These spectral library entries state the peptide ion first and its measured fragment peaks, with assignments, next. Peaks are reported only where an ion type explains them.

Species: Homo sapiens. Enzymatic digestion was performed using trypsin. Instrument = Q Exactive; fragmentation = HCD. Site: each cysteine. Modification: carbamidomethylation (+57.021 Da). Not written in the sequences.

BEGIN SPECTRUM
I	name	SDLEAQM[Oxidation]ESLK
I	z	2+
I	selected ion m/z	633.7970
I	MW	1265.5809
m/z Height assignment
101.071 6 immonium Q
102.055 10 immonium E
129.102 15 y1-H2O
130.086 10 y1-NH3
147.113 22 y1
173.092 17 internal-EA-CO
175.071 19 a2
183.077 6 internal-EA-H2O
200.103 3 internal-AQ
201.087 24 internal-EA
201.123 12 internal-SL
203.066 47 b2
215.139 23 internal-LE-CO
229.118 9 internal-DL
243.133 33 internal-LE
260.197 8 y2
277.084 3 internal-M[Oxidation]E
288.155 7 a3
298.139 5 b3-H2O
314.169 6 internal-LEA
316.150 40 b3
347.228 17 y3
358.161 4 internal-DLE
376.187 4 y6++
411.703 4 y7++
417.199 6 a4
427.180 6 b4-H2O
445.191 15 b4
458.258 3 y4-H2O
476.275 13 y4
532.770 6 y9++
559.311 8 y5-CH4SO
623.307 25 y5
687.365 9 y6-CH4SO
733.359 8 y6-H2O
734.339 12 y6-NH3
751.364 23 y6
758.403 44 y7-CH4SO
822.401 100 y7
887.446 26 y8-CH4SO
933.433 11 y8-H2O
934.420 5 y8-NH3
951.444 52 y8
1064.524 11 y9
END SPECTRUM
Confidence: 99%

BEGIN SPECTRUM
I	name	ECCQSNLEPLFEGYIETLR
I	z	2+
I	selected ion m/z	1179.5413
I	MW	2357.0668
m/z Height assignment
175.119 5 y1
272.069 5 b2-H2O
288.203 2 y2
289.096 14 internal-CQ
290.077 4 b2
321.068 2 internal-CC
376.128 2 internal-CQS
389.250 8 y3
432.100 8 b3-H2O
449.127 7 internal-CCQ
450.114 3 b3
490.171 2 internal-CQSN
518.293 9 y4
560.160 6 b4-H2O
578.170 3 b4
631.377 6 y5
647.190 7 b5-H2O
665.202 2 b5
707.343 1 internal-PLFEGY
761.234 3 b6-H2O
762.220 3 b6-NH3
794.439 2 y6
851.461 17 y7
874.316 13 b7-H2O
892.328 7 b7
980.503 13 y8
1003.357 2 b8-H2O
1004.346 5 b8-NH3
1127.573 12 y9
1231.500 1 b10
1319.703 2 y11-H2O
1320.688 2 y11-NH3
1337.710 100 y11
1448.731 5 y12-H2O
1466.751 28 y12
1579.838 10 y13
1676.853 2 y14-NH3
1693.887 8 y14
1763.877 1 y15-NH3
1780.910 10 y15
1908.957 2 y16
END SPECTRUM
Confidence: 90%

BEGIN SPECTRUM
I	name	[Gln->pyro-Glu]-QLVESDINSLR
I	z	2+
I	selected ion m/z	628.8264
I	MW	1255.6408
m/z Height assignment
88.040 3 immonium D
102.055 14 immonium E
175.119 21 y1
189.086 3 internal-ES-CO
197.128 11 a2
199.070 5 internal-ES-H2O
201.123 18 internal-SL
203.066 1 internal-SD
217.081 3 internal-ES
225.122 7 b2
229.118 37 internal-VE
288.202 7 y2
296.196 24 a3
298.139 3 internal-VES-H2O
314.098 6 internal-ESD-H2O
316.149 6 internal-VES
324.191 35 b3
332.107 7 internal-ESD
375.234 21 y3
431.174 2 internal-VESD
453.233 10 b4
472.250 7 y4-NH3
489.276 51 y4
507.759 3 y9-H2O++
585.331 3 y5-NH3
602.360 41 y5
637.281 1 b6-H2O
655.289 2 b6
700.356 1 y6-NH3
717.386 42 y6
786.404 4 y7-H2O
787.398 5 y7-NH3
804.418 100 y7
915.449 22 y8-H2O
933.460 66 y8
1032.523 1 y9
END SPECTRUM
Confidence: 99%